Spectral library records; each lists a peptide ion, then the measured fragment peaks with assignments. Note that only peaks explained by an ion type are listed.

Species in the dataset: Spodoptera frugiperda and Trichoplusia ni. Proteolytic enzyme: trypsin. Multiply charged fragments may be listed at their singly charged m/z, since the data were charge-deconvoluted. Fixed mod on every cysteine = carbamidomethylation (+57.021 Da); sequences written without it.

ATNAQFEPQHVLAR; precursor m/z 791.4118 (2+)
820.478 (1.00) y7+ | 1096.588 (0.63) y9+
949.525 (0.28) y8+ | 1224.649 (0.25) y10+
358.174 (0.19) b4+ | 287.136 (0.17) b3+
1207.642 (0.06) y10-NH3+ | 330.179 (0.05) a4+
246.156 (0.05) y2+ | 359.238 (0.05) y3+
175.118 (0.05) y1+ | 173.091 (0.04) b2+
314.144 (0.04) NAQ internal
Assignment confidence: 0.99

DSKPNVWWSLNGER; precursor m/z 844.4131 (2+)
1357.668 (1.00) y11+ | 1047.499 (0.44) y8+
861.426 (0.23) y7+ | 1260.616 (0.10) y10+
1146.565 (0.09) y9+ | 675.346 (0.09) y6+
212.103 (0.09) PN internal | 311.173 (0.08) PNV internal
216.135 (0.05) SK internal | 1485.746 (0.03) y12+
679.342 (0.03) y11++ | 313.149 (0.03) b3-H2O+
175.119 (0.02) y1+ | 198.123 (0.02) SK-H2O internal
Assignment confidence: 0.99

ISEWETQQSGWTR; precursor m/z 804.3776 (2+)
963.456 (1.00) y8+ | 1092.515 (0.82) y9+
1278.591 (0.65) y10+ | 734.360 (0.45) y6+
862.426 (0.26) y7+ | 159.092 (0.24) W immonium
606.299 (0.22) y5+ | 316.129 (0.19) EW internal
175.119 (0.16) y1+ | 312.156 (0.15) b3-H2O+
183.115 (0.12) b2-H2O+
Assignment confidence: 0.99

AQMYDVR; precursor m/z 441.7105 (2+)
274.188 (1.00) y2+ | 683.319 (0.89) y5+
200.103 (0.31) b2+ | 794.351 (0.27) y6-NH3+
552.278 (0.26) y4+ | 183.077 (0.25) b2-NH3+
175.119 (0.12) y1+ | 389.214 (0.10) y3+
793.368 (0.08) y6-H2O+ | 410.138 (0.07) MYD internal
257.161 (0.05) y2-NH3+ | 136.076 (0.04) Y immonium
267.116 (0.03) MY-CO internal | 279.098 (0.03) YD internal
158.093 (0.02) y1-NH3+ | 666.289 (0.02) y5-NH3+
172.109 (0.02) a2+ | 372.188 (0.02) y3-NH3+
811.375 (0.02) y6+ | 295.110 (0.02) MY internal
187.108 (0.01) DV-CO internal | 535.251 (0.01) y4-NH3+
215.103 (0.01) DV internal | 276.643 (0.01) y4++
Assignment confidence: 0.99